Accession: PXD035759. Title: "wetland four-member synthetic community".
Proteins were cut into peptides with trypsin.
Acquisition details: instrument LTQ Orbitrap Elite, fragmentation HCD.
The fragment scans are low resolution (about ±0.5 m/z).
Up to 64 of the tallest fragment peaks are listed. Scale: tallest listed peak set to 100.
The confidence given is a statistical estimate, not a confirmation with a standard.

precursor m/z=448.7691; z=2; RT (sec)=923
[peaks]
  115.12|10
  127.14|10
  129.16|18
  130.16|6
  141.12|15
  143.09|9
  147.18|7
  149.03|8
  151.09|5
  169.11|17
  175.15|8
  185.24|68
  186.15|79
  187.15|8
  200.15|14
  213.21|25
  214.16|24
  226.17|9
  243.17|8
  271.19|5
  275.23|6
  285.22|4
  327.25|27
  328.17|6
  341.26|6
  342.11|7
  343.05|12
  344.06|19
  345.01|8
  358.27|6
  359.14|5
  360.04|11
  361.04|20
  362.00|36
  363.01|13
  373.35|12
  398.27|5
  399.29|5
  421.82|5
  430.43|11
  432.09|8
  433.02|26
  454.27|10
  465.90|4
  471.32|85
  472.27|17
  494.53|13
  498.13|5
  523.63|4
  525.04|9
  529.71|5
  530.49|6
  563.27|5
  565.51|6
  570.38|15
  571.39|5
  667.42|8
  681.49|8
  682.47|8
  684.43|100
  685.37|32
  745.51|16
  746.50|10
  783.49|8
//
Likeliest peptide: LVNVPQAR [99%]
Elemental formula: C39H69N13O11 | Calculated monoisotopic mass: 895.5240 Da | Error: -0.3 ppm | Cleavages seen: 5 of 7 | Taxon: Ruminiclostridium cellulolyticum | Observed mass: 895.524 Da
Assigned peaks:
175.15 y1
471.32 y4
570.38 y5
684.43 y6
783.49 y7
213.21 b2
327.25 b3
454.27 y4-NH3
667.42 y6-NH3
185.24 a2
398.27 a4
472.27 y4 13C
571.39 y5 13C
685.37 y6 13C